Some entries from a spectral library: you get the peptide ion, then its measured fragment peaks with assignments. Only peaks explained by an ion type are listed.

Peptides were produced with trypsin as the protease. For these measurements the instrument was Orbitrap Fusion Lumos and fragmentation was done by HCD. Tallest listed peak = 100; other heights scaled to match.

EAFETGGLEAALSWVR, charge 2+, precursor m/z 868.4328
peak 175.118 / 40 (y1)
peak 201.087 / 18 (b2)
peak 277.118 / 28 (int FE)
peak 547.298 / 45 (y4)
peak 731.419 / 44 (y6)
peak 802.453 / 49 (y7)
peak 931.496 / 47 (y8)
peak 1101.611 / 29 (y10)
peak 1158.623 / 98 (y11)
peak 1259.671 / 100 (y12)
peak 1388.716 / 26 (y13)
Match probability: 99%

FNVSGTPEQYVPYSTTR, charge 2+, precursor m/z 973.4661
peak 175.118 / 3 (y1)
peak 186.123 / 2 (int NV-CO)
peak 187.107 / 2 (int VS)
peak 214.118 / 2 (int NV)
peak 227.102 / 3 (int PE)
peak 228.097 / 2 (int SGT-H2O)
peak 234.123 / 2 (a2)
peak 244.128 / 2 (int VSG)
peak 245.092 / 5 (b2-NH3)
peak 246.108 / 2 (int SGT)
peak 262.118 / 31 (b2)
peak 276.166 / 2 (y2)
peak 345.176 / 1 (int VSGT)
peak 355.161 / 7 (int PEQ)
peak 361.186 / 7 (b3)
peak 377.213 / 2 (y3)
peak 431.192 / 3 (b4-NH3)
peak 448.218 / 2 (b4)
peak 464.246 / 4 (y4)
peak 518.224 / 5 (int PEQY)
peak 588.276 / 4 (b6-H2O)
peak 589.261 / 3 (b6-NH3)
peak 606.287 / 7 (b6)
peak 617.292 / 5 (int PEQYV)
peak 627.309 / 2 (y5)
peak 670.827 / 3 (y11++)
peak 707.336 / 5 (y6-NH3)
peak 721.348 / 1 (y12++)
peak 724.361 / 74 (y6)
peak 823.429 / 15 (y7)
peak 986.492 / 14 (y8)
peak 1097.523 / 2 (y9-NH3)
peak 1114.551 / 11 (y9)
peak 1243.592 / 4 (y10)
peak 1322.627 / 2 (y11-H2O)
peak 1323.621 / 3 (y11-NH3)
peak 1340.645 / 100 (y11)
peak 1441.692 / 6 (y12)
peak 1480.702 / 3 (y13-H2O)
peak 1498.712 / 17 (y13)
peak 1567.737 / 3 (y14-H2O)
peak 1585.743 / 20 (y14)
peak 1684.814 / 3 (y15)
Match probability: 99%